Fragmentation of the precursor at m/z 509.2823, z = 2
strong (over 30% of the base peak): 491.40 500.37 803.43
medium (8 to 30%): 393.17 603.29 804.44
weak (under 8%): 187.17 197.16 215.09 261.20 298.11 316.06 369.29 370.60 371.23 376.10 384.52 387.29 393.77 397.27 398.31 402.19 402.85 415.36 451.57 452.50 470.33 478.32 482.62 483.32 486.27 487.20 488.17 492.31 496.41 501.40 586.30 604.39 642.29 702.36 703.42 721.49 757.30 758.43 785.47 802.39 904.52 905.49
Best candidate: LTTVVQDNK - 99%
Modified residues: none
Molecular formula: C43H76N12O16
Calculated mass: 1016.5502 Da
Share of listed intensity explained: 56%
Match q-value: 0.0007
Matched peaks:
261.20  y2 +NK
376.10  y3 +D
603.29  y5 +VQ
702.36  y6 +V
803.43  y7 +T
402.19  y7 2+
215.09  b2 +LT
415.36  b4 +TV
642.29  b6 +VQ
757.30  b7 +D
487.20  y4-NH3
785.47  y7-H2O
393.17  y7-H2O 2+
298.11  b3-H2O
397.27  b4-H2O
496.41  b5-H2O
187.17  a2
500.37  precursor-H2O 2+
398.31  b4-H2O isotope
488.17  y4-NH3 isotope
604.39  y5 isotope
703.42  y6 isotope
758.43  b7 isotope
804.44  y7 isotope

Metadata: The sample was taken from Clostridioides difficile 050-P50-2011. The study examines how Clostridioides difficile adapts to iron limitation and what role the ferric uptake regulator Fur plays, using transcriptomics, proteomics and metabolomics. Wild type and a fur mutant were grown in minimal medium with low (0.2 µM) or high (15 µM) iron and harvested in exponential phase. The sample: material: cells (cytoplasmic proteome); genotype: wild type; treatment: high iron; dose: 15 µM iron; time: exponential growth phase; medium: Clostridium difficile minimal medium (CDMM). Proteolysis: trypsin. Instrument = LTQ Orbitrap Elite; fragmentation = CID. The fragment scans are low resolution (about ±0.5 m/z).